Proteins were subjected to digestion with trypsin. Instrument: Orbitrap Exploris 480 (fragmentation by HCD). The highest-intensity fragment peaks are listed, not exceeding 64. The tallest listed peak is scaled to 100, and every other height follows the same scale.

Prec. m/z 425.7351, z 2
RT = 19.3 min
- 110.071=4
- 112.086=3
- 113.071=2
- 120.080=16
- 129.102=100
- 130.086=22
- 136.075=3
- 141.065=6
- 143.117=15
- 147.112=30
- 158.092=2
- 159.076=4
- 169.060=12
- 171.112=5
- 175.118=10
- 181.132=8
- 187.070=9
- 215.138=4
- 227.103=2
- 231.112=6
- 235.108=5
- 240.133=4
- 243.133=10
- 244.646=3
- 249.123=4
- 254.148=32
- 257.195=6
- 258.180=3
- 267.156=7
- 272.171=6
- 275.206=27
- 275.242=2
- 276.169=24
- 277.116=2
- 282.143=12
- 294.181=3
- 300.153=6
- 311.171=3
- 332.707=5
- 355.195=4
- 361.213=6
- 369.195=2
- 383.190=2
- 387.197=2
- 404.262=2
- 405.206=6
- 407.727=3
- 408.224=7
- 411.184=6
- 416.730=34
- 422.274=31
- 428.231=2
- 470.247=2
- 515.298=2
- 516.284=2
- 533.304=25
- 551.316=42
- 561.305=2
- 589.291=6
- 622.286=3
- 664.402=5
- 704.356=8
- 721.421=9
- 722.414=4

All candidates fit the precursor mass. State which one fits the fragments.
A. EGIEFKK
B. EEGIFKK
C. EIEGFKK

The peptide is EGIEFKK (A).

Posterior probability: 0.99
Peak identities:
m/z 120.080: immonium F
m/z 129.102: y1-H2O
m/z 130.086: y1-NH3
m/z 143.117: int GI-CO
m/z 147.112: y1
m/z 159.076: a2
m/z 169.060: b2-H2O
m/z 171.112: int GI
m/z 187.070: b2
m/z 215.138: int IE-CO
m/z 243.133: int IE
m/z 249.123: int EF-CO
m/z 257.195: y2-H2O
m/z 258.180: y2-NH3
m/z 267.156: y4-H2O++
m/z 275.206: y2
m/z 276.169: int FK
m/z 277.116: int EF
m/z 282.143: b3-H2O
m/z 300.153: b3
m/z 332.707: y5++
m/z 361.213: y6++
m/z 404.262: y3-H2O
m/z 411.184: b4-H2O
m/z 416.730: prec-H2O++
m/z 422.274: y3
m/z 533.304: y4-H2O
m/z 551.316: y4
m/z 664.402: y5
m/z 704.356: b6
m/z 721.421: y6